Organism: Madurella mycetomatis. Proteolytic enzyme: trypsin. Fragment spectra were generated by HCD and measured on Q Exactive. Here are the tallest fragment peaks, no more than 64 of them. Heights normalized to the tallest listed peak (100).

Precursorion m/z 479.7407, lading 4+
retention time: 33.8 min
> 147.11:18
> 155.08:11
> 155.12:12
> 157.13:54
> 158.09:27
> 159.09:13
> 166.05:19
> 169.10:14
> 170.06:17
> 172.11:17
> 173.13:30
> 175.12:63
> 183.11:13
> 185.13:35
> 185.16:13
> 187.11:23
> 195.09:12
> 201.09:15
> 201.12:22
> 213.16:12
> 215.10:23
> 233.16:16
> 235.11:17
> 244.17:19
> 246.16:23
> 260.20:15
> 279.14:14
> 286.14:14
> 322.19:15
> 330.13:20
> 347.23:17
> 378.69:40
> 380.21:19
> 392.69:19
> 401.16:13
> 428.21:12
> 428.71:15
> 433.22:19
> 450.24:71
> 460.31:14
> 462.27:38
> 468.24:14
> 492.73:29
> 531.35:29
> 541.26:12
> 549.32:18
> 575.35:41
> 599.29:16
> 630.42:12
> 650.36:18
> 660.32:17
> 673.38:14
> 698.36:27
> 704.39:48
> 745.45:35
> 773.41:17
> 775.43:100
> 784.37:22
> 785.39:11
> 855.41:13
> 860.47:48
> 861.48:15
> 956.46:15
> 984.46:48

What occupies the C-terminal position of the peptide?
R, that is, arginine.

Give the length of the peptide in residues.
The peptide is 16 residues long.

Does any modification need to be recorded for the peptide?
The answer is no.

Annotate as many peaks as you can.
175.12: y1+ | 322.19: y2+ | 450.24: y3+ | 549.32: y4+ | 650.36: y5+ | 784.37: b6+ | 392.69: b6++ | 855.41: b7+ | 428.21: b7++ | 984.46: b8+ | 492.73: b8++ | 541.26: b9++ | 158.09: y1-NH3+ | 433.22: y3-NH3+ | 235.11: a2+ | 956.46: a8+

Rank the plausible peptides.
DFDRLHAEPGQTVQFR
Match probability: 99%

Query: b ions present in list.
b6, b7, b8 and b9.